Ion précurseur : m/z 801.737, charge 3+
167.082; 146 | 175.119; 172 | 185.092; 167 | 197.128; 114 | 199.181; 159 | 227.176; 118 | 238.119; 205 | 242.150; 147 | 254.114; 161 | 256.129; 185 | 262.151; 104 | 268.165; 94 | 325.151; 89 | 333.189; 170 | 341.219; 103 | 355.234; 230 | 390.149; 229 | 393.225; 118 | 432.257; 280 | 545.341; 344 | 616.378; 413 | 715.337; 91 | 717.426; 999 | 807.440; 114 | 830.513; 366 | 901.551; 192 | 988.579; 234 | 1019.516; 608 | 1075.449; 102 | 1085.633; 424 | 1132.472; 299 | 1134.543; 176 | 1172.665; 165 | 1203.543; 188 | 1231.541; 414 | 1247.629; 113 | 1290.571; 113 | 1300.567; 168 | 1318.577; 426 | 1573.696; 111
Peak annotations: SP-H2O internal 167.08; y1 175.12; SP internal 185.09; PSA-H2O internal 238.12; PSA internal 256.13; y2 262.15; y3 333.19; ALVA internal 355.23; b3 390.15; y4 432.26; y5 545.34; y6 616.38; y7 717.43; y8 830.51; y9 901.55; y10 988.58; b9 1075.45; y11 1085.63; b10 1132.47; y12 1172.67; a11 1203.54; b11 1231.54; a12 1290.57; b12-H2O 1300.57; b12 1318.58; b15 1573.70
Possible sequences:
#1 C(pyrocam)FVVDERGEGVSPSAITALVASR | 0.70
Neutral mass: 2402.189 Da

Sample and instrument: Sample origin: Streptomyces peucetius subsp. caesius. Peptides were produced with trypsin as the protease. Acquisition: HCD on Q Exactive HF.